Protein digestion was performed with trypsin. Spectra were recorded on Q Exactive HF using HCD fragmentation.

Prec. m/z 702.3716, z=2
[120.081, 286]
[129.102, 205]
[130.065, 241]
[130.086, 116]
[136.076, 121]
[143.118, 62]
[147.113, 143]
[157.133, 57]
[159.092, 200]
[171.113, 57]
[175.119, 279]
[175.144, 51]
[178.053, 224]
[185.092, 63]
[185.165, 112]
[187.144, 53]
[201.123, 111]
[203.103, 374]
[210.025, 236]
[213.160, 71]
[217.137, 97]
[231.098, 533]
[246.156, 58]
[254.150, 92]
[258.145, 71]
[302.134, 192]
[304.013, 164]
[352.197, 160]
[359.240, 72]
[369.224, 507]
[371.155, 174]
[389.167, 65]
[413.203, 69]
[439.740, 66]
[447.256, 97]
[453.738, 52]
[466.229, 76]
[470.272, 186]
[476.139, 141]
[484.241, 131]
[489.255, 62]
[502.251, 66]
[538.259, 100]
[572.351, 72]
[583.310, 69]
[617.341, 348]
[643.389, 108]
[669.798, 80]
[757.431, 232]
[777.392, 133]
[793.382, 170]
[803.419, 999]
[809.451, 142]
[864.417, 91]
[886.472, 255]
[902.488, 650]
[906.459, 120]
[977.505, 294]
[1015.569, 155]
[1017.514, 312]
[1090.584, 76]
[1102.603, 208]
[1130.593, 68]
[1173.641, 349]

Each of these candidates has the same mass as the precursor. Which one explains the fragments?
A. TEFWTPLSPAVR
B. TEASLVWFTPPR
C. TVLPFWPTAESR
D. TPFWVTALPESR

B

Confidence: 99%
What each peak is: Imm-F at 120.081, Imm-W at 159.092, y(1)+ at 175.119, internal LV-CO at 185.165, internal SL at 201.123, a(2)+ at 203.103, internal LV at 213.160, b(2)+ at 231.098, b(3)+ at 302.134, y(3)-NH3+ at 352.197, y(3)+ at 369.224, b(4)-H2O+ at 371.155, b(4)+ at 389.167, y(4)+ at 470.272, b(5)-H2O+ at 484.241, b(5)+ at 502.251, b(6)-H2O+ at 583.310, y(5)+ at 617.341, y(6)+ at 803.419, y(7)+ at 902.488, y(8)+ at 1015.569, y(9)+ at 1102.603, y(10)+ at 1173.641